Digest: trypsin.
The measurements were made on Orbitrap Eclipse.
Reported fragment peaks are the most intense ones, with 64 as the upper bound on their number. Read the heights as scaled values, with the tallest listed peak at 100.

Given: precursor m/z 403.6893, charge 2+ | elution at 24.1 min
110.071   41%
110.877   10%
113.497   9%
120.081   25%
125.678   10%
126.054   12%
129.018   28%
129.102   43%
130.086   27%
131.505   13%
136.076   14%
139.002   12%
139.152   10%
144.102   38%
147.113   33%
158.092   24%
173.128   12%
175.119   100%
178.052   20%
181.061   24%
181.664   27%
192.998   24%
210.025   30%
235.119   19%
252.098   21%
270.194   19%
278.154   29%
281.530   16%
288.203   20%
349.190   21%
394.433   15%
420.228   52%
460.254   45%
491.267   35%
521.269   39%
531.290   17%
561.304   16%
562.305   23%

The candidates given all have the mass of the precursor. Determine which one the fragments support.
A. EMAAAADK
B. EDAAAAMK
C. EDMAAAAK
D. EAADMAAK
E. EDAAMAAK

The answer is EDAAAAMK, option B. Count the b and y ions that match: 1 for A, 6 for B, 2 for C, 2 for D and 4 for E.

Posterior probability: 0.99
Peak labels:
129.102 y_1-H2O
130.086 y_1-NH3
147.113 y_1
278.154 y_2
349.190 y_3
420.228 y_4
491.267 y_5
562.305 y_6